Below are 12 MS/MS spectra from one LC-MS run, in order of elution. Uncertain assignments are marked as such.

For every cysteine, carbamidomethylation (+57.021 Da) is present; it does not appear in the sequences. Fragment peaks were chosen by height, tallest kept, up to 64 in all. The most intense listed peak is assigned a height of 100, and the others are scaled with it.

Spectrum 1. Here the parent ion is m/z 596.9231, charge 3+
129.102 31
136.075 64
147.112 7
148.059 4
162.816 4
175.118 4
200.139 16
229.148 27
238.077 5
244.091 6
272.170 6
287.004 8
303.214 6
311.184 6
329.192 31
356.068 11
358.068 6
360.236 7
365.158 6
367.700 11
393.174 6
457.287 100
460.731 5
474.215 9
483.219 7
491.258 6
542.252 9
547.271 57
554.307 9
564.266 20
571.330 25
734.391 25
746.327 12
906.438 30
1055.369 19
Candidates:
- KAS(+79.97)GSENEGDYNPGRK (confidence 60%)
- KASGS(+79.97)ENEGDYNPGRK (confidence 40%)
The doubt is over which residue is modified.
Source protein: DNA topoisomerase 2-beta (TOP2B, Q02880) | Observed mass: 1787.747 Da
Annotated peaks, assuming the first:
129.102 31 y1-H2O
136.075 64 immonium Y
147.112 7 y1
148.059 4 ?
162.816 4 ?
175.118 4 ?
200.139 16 b2
229.148 27 y4++
238.077 5 ?
244.091 6 int. EN
272.170 6 ?
287.004 8 ?
303.214 6 y2
311.184 6 int. PGR
329.192 31 ?
356.068 11 ?
358.068 6 ?
360.236 7 y3
365.158 6 ?
367.700 11 y6++
393.174 6 b8-H3PO4++
457.287 100 y4
460.731 5 ?
474.215 9 ?
483.219 7 ?
491.258 6 ?
542.252 9 b6-H3PO4
547.271 57 ?
554.307 9 y5-NH3
564.266 20 precursor-H3PO4+++
571.330 25 y5
734.391 25 y6
746.327 12 y14-H3PO4++
906.438 30 y8
1055.369 19 b10

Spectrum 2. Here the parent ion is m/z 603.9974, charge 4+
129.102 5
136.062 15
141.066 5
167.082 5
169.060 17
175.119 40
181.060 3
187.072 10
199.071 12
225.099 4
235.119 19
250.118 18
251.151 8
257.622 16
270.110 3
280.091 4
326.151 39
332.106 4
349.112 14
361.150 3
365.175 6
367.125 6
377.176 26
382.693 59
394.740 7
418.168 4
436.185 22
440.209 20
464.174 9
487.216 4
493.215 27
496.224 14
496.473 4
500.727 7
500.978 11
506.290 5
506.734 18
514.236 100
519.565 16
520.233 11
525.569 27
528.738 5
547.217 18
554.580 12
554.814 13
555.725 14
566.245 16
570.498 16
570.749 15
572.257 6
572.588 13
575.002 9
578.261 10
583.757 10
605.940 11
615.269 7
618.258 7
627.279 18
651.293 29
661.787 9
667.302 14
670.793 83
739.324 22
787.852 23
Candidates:
- EGES(+79.97)PTASPHSSATDDLHHSDR (confidence 70%)
- EGESPTAS(+79.97)PHSSATDDLHHSDR (confidence 15%)
- EGESPT(+79.97)ASPHSSATDDLHHSDR (confidence 10%)
The doubt is over which residue is modified.
Source protein: E3 ubiquitin-protein ligase RNF220 (RNF220, Q5VTB9) | Observed mass: 2411.960 Da
Annotated peaks, assuming the first:
129.102 5 ?
136.062 15 ?
141.066 5 ?
167.082 5 ?
169.060 17 b2-H2O
175.119 40 y1
181.060 3 ?
187.072 10 b2
199.071 12 ?
225.099 4 int. HS
235.119 19 int. PH
250.118 18 ?
251.151 8 int. LH
257.622 16 y4++
270.110 3 ?
280.091 4 ?
326.151 39 y5++
332.106 4 int. TDD
349.112 14 ?
361.150 3 ?
365.175 6 ?
367.125 6 ?
377.176 26 y3
382.693 59 y6++
394.740 7 ?
418.168 4 ?
436.185 22 ?
440.209 20 y7++
464.174 9 ?
487.216 4 ?
493.215 27 y13+++
496.224 14 y4-H2O
496.473 4 ?
500.727 7 ?
500.978 11 ?
506.290 5 ?
506.734 18 ?
514.236 100 y4
519.565 16 ?
520.233 11 ?
525.569 27 y14+++
528.738 5 ?
547.217 18 ?
554.580 12 y15+++
554.814 13 ?
555.725 14 ?
566.245 16 ?
570.498 16 ?
570.749 15 ?
572.257 6 ?
572.588 13 ?
575.002 9 ?
578.261 10 y16+++
583.757 10 y10++
605.940 11 ?
615.269 7 ?
618.258 7 ?
627.279 18 y11++
651.293 29 y5
661.787 9 y12-H2O++
667.302 14 ?
670.793 83 y12++
739.324 22 y13++
787.852 23 y14++

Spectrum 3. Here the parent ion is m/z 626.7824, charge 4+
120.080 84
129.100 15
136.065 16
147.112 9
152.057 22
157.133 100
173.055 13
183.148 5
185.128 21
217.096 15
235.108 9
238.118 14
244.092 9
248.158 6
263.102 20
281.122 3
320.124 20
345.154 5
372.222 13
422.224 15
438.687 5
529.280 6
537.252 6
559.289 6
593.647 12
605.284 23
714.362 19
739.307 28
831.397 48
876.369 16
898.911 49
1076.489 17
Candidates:
- AIFDGAST(+79.97)PTHHLSLHSDDSSTK (confidence 55%)
- AIFDGAS(+79.97)TPTHHLSLHSDDSSTK (confidence 35%)
The doubt is over which residue is modified.
Source protein: Cerebral cavernous malformations 2 protein (CCM2, Q9BSQ5) | Observed mass: 2503.100 Da
Annotated peaks, assuming the first:
120.080 84 immonium F
129.100 15 ?
136.065 16 ?
147.112 9 y1
152.057 22 ?
157.133 100 a2
173.055 13 int. DG
183.148 5 ?
185.128 21 b2
217.096 15 ?
235.108 9 int. FD-CO
238.118 14 ?
244.092 9 int. DGA
248.158 6 y2
263.102 20 int. FD
281.122 3 ?
320.124 20 int. FDG
345.154 5 ?
372.222 13 ?
422.224 15 y4
438.687 5 y8++
529.280 6 ?
537.252 6 y5
559.289 6 ?
593.647 12 ?
605.284 23 ?
714.362 19 ?
739.307 28 y7
831.397 48 y15++
876.369 16 y8
898.911 49 ?
1076.489 17 y10

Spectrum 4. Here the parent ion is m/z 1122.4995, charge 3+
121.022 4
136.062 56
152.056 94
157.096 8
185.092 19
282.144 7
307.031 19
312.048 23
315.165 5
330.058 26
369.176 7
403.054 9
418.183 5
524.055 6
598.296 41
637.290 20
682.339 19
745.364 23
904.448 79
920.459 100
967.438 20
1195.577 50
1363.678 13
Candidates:
- (+42.01)-AAPSPSGGGGSGGGSGSGTPGPVGS(+79.97)PAPGHPAVSSMQGK (confidence 60%)
Observed mass: 3364.477 Da
Annotated peaks:
121.022 4 ?
136.062 56 ?
152.056 94 ?
157.096 8 a2
185.092 19 b2
282.144 7 b3
307.031 19 ?
312.048 23 ?
315.165 5 y3-NH3
330.058 26 ?
369.176 7 b4
403.054 9 ?
418.183 5 ?
524.055 6 ?
598.296 41 y12++
637.290 20 y6
682.339 19 y14++
745.364 23 y16-H3PO4++
904.448 79 y9
920.459 100 y20-H3PO4++
967.438 20 ?
1195.577 50 y12
1363.678 13 y14

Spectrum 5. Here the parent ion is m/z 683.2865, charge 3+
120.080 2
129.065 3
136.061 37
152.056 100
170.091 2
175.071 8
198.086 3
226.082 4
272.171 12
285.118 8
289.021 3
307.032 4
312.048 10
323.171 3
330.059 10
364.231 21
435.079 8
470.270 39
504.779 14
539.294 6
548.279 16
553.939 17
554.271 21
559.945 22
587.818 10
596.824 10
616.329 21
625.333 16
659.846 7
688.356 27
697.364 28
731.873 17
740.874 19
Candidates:
- SSS(+79.97)QSGSGPSS(+79.97)PDSVLRPR (confidence 70%)
- S(+79.97)SSQSGSGPSS(+79.97)PDSVLRPR (confidence 10%)
- SS(+79.97)SQSGSGPSS(+79.97)PDSVLRPR (confidence 5%)
The doubt is over which residue is modified.
Source protein: Leucine-rich repeat and calponin homology domain-containing protein 4 (LRCH4, O75427) | Observed mass: 2046.838 Da
Annotated peaks, assuming the first:
120.080 2 ?
129.065 3 ?
136.061 37 ?
152.056 100 ?
170.091 2 ?
175.071 8 b2
198.086 3 ?
226.082 4 ?
272.171 12 y2
285.118 8 ?
289.021 3 ?
307.032 4 ?
312.048 10 ?
323.171 3 ?
330.059 10 ?
364.231 21 y6++
435.079 8 ?
470.270 39 y8++
504.779 14 y9-H3PO4++
539.294 6 ?
548.279 16 ?
553.939 17 ?
554.271 21 ?
559.945 22 ?
587.818 10 ?
596.824 10 y11-H3PO4++
616.329 21 ?
625.333 16 y12-H3PO4++
659.846 7 ?
688.356 27 ?
697.364 28 y14-H3PO4++
731.873 17 ?
740.874 19 y15-H3PO4++

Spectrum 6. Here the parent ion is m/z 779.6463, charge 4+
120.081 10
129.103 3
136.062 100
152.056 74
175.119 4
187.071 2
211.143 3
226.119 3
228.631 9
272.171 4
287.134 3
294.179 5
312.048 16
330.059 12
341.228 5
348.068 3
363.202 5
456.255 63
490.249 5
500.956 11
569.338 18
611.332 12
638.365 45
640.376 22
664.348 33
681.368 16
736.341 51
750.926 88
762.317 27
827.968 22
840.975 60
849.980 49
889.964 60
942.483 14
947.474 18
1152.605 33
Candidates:
- ALRPPHGPPRPGALT(+79.97)PTPS(+79.97)LSSQALPSPR (confidence 50%)
- ALRPPHGPPRPGALT(+79.97)PTPSLS(+79.97)SQALPSPR (confidence 15%)
- ALRPPHGPPRPGALT(+79.97)PT(+79.97)PSLSSQALPSPR (confidence 10%)
- ALRPPHGPPRPGALT(+79.97)PTPSLSS(+79.97)QALPSPR (confidence 10%)
The doubt is over which residue is modified.
Source protein: Endothelial cell-selective adhesion molecule (ESAM, Q96AP7) | Observed mass: 3114.556 Da
Annotated peaks, assuming the first:
120.081 10 ?
129.103 3 ?
136.062 100 ?
152.056 74 ?
175.119 4 y1
187.071 2 ?
211.143 3 ?
226.119 3 int. PGA
228.631 9 y4++
272.171 4 y2
287.134 3 int. SQA
294.179 5 ?
312.048 16 ?
330.059 12 ?
341.228 5 b3
348.068 3 ?
363.202 5 ?
456.255 63 y4
490.249 5 ?
500.956 11 ?
569.338 18 y5
611.332 12 y12-H3PO4++
638.365 45 ?
640.376 22 y6
664.348 33 ?
681.368 16 ?
736.341 51 ?
750.926 88 b15-H3PO4++
762.317 27 ?
827.968 22 ?
840.975 60 ?
849.980 49 b17-H3PO4++
889.964 60 b17-H2O++
942.483 14 ?
947.474 18 ?
1152.605 33 ?

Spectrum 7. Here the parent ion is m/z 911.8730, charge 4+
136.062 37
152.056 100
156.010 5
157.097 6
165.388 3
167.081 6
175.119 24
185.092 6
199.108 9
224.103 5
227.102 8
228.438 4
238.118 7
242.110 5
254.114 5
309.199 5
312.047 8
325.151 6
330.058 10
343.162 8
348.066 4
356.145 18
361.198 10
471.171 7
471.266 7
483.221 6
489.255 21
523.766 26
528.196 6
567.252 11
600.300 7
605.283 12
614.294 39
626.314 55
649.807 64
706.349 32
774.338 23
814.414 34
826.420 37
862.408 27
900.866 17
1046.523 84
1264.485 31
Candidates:
- TGPTSGLCPSASPEEDEESEDY(+79.97)QNSASIHQWR (confidence 30%)
- TGPTSGLCPSASPEEDEES(+79.97)EDYQNSASIHQWR (confidence 10%)
- TGPTSGLCPSASPEEDEESEDYQNS(+79.97)ASIHQWR (confidence 10%)
- TGPTSGLCPSAS(+79.97)PEEDEESEDYQNSASIHQWR (confidence 5%)
The doubt is over which residue is modified.
Observed mass: 3643.463 Da
Annotated peaks, assuming the first:
136.062 37 ?
152.056 100 ?
156.010 5 ?
157.097 6 ?
165.388 3 ?
167.081 6 ?
175.119 24 y1
185.092 6 ?
199.108 9 ?
224.103 5 ?
227.102 8 ?
228.438 4 ?
238.118 7 b3-H2O
242.110 5 ?
254.114 5 ?
309.199 5 ?
312.047 8 ?
325.151 6 ?
330.058 10 ?
343.162 8 int. GPTS
348.066 4 ?
356.145 18 int. PEE
361.198 10 y2
471.171 7 int. PEED
471.266 7 ?
483.221 6 b6-H2O
489.255 21 y3
523.766 26 ?
528.196 6 ?
567.252 11 ?
600.300 7 ?
605.283 12 y10-NH3++
614.294 39 ?
626.314 55 y4
649.807 64 ?
706.349 32 ?
774.338 23 b8
814.414 34 ?
826.420 37 y6
862.408 27 ?
900.866 17 y14++
1046.523 84 ?
1264.485 31 ?

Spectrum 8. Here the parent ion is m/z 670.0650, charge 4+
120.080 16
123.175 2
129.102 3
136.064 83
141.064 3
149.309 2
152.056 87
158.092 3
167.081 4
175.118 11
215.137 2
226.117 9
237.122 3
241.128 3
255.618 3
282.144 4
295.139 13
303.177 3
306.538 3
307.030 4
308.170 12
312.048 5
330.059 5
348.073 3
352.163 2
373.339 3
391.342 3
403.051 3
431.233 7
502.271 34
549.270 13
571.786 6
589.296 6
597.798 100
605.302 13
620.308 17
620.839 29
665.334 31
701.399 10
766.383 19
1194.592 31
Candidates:
- LGHPEALSAGTGS(+79.97)PQPPSFTYAQQR (confidence 70%)
- LGHPEALS(+79.97)AGTGSPQPPSFTYAQQR (confidence 15%)
- LGHPEALSAGT(+79.97)GSPQPPSFTYAQQR (confidence 5%)
The doubt is over which residue is modified.
Source protein: Zyxin (ZYX, Q15942) | Observed mass: 2676.231 Da
Annotated peaks, assuming the first:
120.080 16 immonium F
123.175 2 ?
129.102 3 ?
136.064 83 ?
141.064 3 ?
149.309 2 ?
152.056 87 ?
158.092 3 y1-NH3
167.081 4 ?
175.118 11 y1
215.137 2 ?
226.117 9 int. PQ
237.122 3 ?
241.128 3 ?
255.618 3 ?
282.144 4 int. PPS
295.139 13 ?
303.177 3 y2
306.538 3 ?
307.030 4 ?
308.170 12 b3
312.048 5 ?
330.059 5 ?
348.073 3 ?
352.163 2 ?
373.339 3 ?
391.342 3 ?
403.051 3 ?
431.233 7 y3
502.271 34 y4
549.270 13 y9++
571.786 6 ?
589.296 6 ?
597.798 100 y10++
605.302 13 b6
620.308 17 ?
620.839 29 ?
665.334 31 y5
701.399 10 ?
766.383 19 y6
1194.592 31 y10

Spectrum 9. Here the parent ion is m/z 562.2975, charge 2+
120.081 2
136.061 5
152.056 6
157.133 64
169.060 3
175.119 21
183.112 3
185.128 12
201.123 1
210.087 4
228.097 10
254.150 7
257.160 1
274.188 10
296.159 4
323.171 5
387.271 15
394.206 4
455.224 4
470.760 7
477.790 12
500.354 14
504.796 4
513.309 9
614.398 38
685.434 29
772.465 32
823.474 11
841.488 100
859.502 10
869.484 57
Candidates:
- AIS(+79.97)SANLLVR (confidence 99%)
Calculated monoisotopic mass: 1122.5798 Da | Bond coverage: 8 of 9 | Source protein: Echinoderm microtubule-associated protein-like 3 (EML3, Q32P44) | Observed mass: 1122.580 Da
Annotated peaks:
120.081 2 ?
136.061 5 ?
152.056 6 ?
157.133 64 a2
169.060 3 ?
175.119 21 y1
183.112 3 ?
185.128 12 b2
201.123 1 ?
210.087 4 ?
228.097 10 ?
254.150 7 b3-H3PO4
257.160 1 y2-NH3
274.188 10 y2
296.159 4 ?
323.171 5 ?
387.271 15 y3
394.206 4 ?
455.224 4 ?
470.760 7 ?
477.790 12 y9-H3PO4++
500.354 14 y4
504.796 4 ?
513.309 9 precursor-H3PO4++
614.398 38 y5
685.434 29 y6
772.465 32 y7
823.474 11 ?
841.488 100 y8-H3PO4
859.502 10 ?
869.484 57 ?

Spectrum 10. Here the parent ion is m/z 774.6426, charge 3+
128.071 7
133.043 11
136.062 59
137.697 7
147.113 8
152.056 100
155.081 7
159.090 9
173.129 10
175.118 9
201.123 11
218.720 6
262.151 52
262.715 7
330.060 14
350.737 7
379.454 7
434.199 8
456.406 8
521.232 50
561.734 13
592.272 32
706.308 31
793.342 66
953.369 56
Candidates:
- GPGS(+79.97)WWTSTESLCSNASGDSR (confidence 25%)
- GPGSWWTSTES(+79.97)LCSNASGDSR (confidence 20%)
- GPGSWWTS(+79.97)TESLCSNASGDSR (confidence 20%)
- GPGSWWT(+79.97)STESLCSNASGDSR (confidence 10%)
The doubt is over which residue is modified.
Observed mass: 2320.906 Da
Annotated peaks, assuming the first:
128.071 7 ?
133.043 11 immonium C(cam)
136.062 59 ?
137.697 7 ?
147.113 8 ?
152.056 100 ?
155.081 7 b2
159.090 9 immonium W
173.129 10 int. SL-CO
175.118 9 y1
201.123 11 int. SL
218.720 6 ?
262.151 52 y2
262.715 7 ?
330.060 14 ?
350.737 7 ?
379.454 7 ?
434.199 8 y4
456.406 8 ?
521.232 50 y5
561.734 13 ?
592.272 32 y6
706.308 31 y7
793.342 66 y8
953.369 56 y9

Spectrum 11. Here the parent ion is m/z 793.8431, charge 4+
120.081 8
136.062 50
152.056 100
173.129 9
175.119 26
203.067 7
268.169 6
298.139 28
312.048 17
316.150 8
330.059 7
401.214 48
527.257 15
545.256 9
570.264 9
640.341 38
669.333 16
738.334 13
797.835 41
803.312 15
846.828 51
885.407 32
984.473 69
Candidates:
- DSLLDGHFVLATLSDTDSHS(+79.97)QDLGS(+79.97)PER (confidence 40%)
- DSLLDGHFVLATLSDTDS(+79.97)HSQDLGS(+79.97)PER (confidence 25%)
- DSLLDGHFVLATLSDT(+79.97)DSHSQDLGS(+79.97)PER (confidence 15%)
The doubt is over which residue is modified.
Source protein: Cell cycle checkpoint control protein RAD9A (RAD9A, Q99638) | Observed mass: 3171.343 Da
Annotated peaks, assuming the first:
120.081 8 immonium F
136.062 50 ?
152.056 100 ?
173.129 9 ?
175.119 26 y1
203.067 7 b2
268.169 6 ?
298.139 28 b3-H2O
312.048 17 ?
316.150 8 b3
330.059 7 ?
401.214 48 y3
527.257 15 y5-H3PO4
545.256 9 ?
570.264 9 ?
640.341 38 y6-H3PO4
669.333 16 ?
738.334 13 b7
797.835 41 ?
803.312 15 y14-H3PO4++
846.828 51 y15-H3PO4++
885.407 32 b8
984.473 69 b9

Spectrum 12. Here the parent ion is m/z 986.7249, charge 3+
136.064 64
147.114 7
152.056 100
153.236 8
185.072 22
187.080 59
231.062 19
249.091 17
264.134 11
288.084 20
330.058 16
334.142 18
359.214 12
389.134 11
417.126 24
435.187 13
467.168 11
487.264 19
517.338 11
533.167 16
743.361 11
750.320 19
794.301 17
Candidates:
- DDGELGGNFLHSFQNDNYSPSMTM(+15.99)S(+79.97)V (confidence 40%)
- DDGELGGNFLHSFQNDNYSPSMT(+79.97)M(+15.99)SV (confidence 10%)
- DDGELGGNFLHSFQNDNYS(+79.97)PSMTM(+15.99)SV (confidence 5%)
The doubt is over which residue is modified.
Observed mass: 2957.153 Da
Annotated peaks, assuming the first:
136.064 64 ?
147.114 7 ?
152.056 100 ?
153.236 8 ?
185.072 22 ?
187.080 59 ?
231.062 19 b2
249.091 17 ?
264.134 11 ?
288.084 20 b3
330.058 16 ?
334.142 18 y3-H3PO4
359.214 12 ?
389.134 11 ?
417.126 24 b4
435.187 13 y4-H3PO4
467.168 11 ?
487.264 19 ?
517.338 11 ?
533.167 16 y4
743.361 11 ?
750.320 19 y7-H3PO4
794.301 17 ?

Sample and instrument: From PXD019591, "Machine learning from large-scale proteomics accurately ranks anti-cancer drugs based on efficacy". Taxon: Homo sapiens. The sample: material: cancer cell line. Protease used: trypsin. MS instrument: Q Exactive Plus.